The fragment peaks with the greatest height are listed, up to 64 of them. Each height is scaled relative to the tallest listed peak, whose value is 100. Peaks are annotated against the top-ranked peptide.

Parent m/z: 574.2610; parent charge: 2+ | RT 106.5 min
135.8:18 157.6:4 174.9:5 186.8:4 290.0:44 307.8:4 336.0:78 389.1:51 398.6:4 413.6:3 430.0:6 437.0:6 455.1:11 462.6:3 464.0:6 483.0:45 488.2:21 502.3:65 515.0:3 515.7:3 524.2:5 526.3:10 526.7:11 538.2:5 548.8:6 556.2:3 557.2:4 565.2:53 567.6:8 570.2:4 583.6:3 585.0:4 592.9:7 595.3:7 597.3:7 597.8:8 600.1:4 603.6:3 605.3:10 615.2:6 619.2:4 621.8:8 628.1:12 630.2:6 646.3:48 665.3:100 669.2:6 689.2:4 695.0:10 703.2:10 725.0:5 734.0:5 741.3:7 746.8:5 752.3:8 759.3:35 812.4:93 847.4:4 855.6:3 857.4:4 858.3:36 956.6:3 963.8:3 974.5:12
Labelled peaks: 135.8 = Y immonium, 290.0 = y2, 336.0 = b3, 389.1 = y3, 455.1 = a4, 483.0 = b4, 488.2 = y7 2+, 502.3 = y4, 565.2 = precursor-H2O 2+, 628.1 = b5-H2O, 646.3 = b5, 665.3 = y5, 741.3 = b6-H2O, 759.3 = b6, 812.4 = y6, 858.3 = b7
What it could be:
* DGYFYIVDR (near certain)
Mods: none
Elemental formula: C54H74N12O16
Theoretical neutral mass: 1146.5346 Da
Share of listed intensity explained: 73%
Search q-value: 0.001
Protein's organism: Desulfobacula toluolica
Order not shown by the fragments: D1-G2, D8-R9

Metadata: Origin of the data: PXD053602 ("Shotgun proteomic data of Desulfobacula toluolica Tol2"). The sample is from Desulfobacula toluolica Tol2. Sample details: strain: Tol2; material: cells. The digesting enzyme was trypsin. Note that the instrument was Bruker Daltonics amaZon series. The fragment scans are low resolution (about ±0.5 m/z).